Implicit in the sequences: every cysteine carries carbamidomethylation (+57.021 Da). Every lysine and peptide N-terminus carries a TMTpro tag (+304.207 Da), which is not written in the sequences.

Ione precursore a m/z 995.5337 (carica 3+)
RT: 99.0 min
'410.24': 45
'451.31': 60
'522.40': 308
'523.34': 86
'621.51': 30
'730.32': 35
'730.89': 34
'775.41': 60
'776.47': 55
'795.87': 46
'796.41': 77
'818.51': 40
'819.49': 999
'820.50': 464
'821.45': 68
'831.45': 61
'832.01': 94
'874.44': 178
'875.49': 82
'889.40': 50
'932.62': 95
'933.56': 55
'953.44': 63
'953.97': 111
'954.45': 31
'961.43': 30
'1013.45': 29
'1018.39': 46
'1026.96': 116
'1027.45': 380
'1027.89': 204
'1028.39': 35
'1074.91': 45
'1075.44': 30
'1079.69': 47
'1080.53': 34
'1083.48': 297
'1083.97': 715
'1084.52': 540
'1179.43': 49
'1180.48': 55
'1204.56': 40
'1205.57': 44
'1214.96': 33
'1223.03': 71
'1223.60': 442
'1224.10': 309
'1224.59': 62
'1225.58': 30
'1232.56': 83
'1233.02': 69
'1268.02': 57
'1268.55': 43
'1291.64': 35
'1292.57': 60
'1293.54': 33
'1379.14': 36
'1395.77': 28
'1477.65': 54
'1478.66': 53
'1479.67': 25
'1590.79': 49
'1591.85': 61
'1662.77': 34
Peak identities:
y5++ 410.24
y1 451.31
y2 522.40
y2 M+1 523.34
y3 621.51
b5 775.41
b12++ 795.87
y5 819.49
y5 M+1 820.50
b13++ 831.45
b6 874.44
b6 M+1 875.49
y6 932.62
y6 M+1 933.56
b15++ 953.44
b7 961.43
b16++ 1027.45
y7 1079.69
y7 M+1 1080.53
b17++ 1083.97
b9 1204.56
b20++ 1232.56
b10 1291.64
b11 1477.65
b11 M+1 1478.66
b12 1590.79
Putative IDs: {"NAADVVSDQSWLADEFIPTVAK": "near certain"}
Chemical formula: C122[13C]14H212N28[15N]4O42; Source protein: Malate dehydrogenase (mdh, A0A291QDZ5); Residues: 205-226; Precursor neutral mass: 2983.579 Da; Order not shown by the fragments: N1-V5, D8-Q9, D14-E15, P18-T19

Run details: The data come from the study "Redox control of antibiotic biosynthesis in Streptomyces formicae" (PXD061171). Taxon: Streptomyces formicae. Experimental condition: material: whole-cell biomass; medium: SFM agar; time: 5 days growth. Protease used: trypsin. Run on Orbitrap Eclipse, fragmented with CID. Fragment m/z values are accurate only to about 0.5.